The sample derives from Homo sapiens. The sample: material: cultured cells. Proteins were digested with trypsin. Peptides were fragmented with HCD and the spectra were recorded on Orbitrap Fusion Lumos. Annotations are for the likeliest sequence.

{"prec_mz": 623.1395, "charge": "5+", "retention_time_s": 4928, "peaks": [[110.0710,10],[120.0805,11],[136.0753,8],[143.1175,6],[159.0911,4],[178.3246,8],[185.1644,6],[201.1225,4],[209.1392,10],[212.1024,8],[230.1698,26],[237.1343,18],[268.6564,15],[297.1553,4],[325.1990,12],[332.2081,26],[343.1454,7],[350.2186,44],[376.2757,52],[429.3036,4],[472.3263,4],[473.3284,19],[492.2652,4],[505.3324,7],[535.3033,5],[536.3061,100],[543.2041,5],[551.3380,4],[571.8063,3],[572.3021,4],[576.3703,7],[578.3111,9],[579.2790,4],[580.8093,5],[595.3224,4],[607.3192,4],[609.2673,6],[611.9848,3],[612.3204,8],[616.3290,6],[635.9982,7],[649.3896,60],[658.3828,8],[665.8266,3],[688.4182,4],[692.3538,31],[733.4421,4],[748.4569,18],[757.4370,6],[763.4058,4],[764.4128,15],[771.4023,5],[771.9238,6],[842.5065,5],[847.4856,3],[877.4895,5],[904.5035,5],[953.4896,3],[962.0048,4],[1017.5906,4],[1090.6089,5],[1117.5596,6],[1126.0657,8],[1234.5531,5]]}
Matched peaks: 110.0710 (immonium H), 120.0805 (immonium F), 209.1392 (a2), 212.1024 (NP internal), 230.1698 (whole tag), 237.1343 (b2), 268.6564 (y2(2+)), 325.1990 (y3(2+)), 332.2081 (b3-H2O), 343.1454 (PMN internal), 350.2186 (b3), 376.2757 (y1), 429.3036 (K[TMT6plex]A internal), 505.3324 (FK[TMT6plex] internal), 536.3061 (y2), 543.2041 (PNTDD internal), 576.3703 (FK[TMT6plex]A internal), 578.3111 (b5), 609.2673 (b11-NH3(2+)), 649.3896 (y3), 692.3538 (b6), 733.4421 (DLFK[TMT6plex] internal), 748.4569 (y4), 771.4023 (b7-H2O), 953.4896 (b15-NH3(2+)), 962.0048 (b15(2+)), 1090.6089 (y8), 1117.5596 (b19-NH3(2+)), 1126.0657 (b19(2+)), 1234.5531 (b11)
Sequence: HVIPMNPNTDDLFK[TMT6plex]AVGDGIVLC[Carbamidomethyl]K[TMT6plex] - 0.99
Mods: a TMT 6/10/11-plex tag on K14, carbamidomethylation on C23 and a TMT 6/10/11-plex tag on K24
Molecular formula: C133[13C]8H229N33[15N]2O39S2
Intensity explained: 73%
Bonds covered: 12 of 23
Source protein: Plastin-3 (PLS3, P13797)
Residues: 145-168
Protein's organism: Homo sapiens
Order taken from the database: H1-V2, P4-M5, P7-D11, L12-A15, G17-G19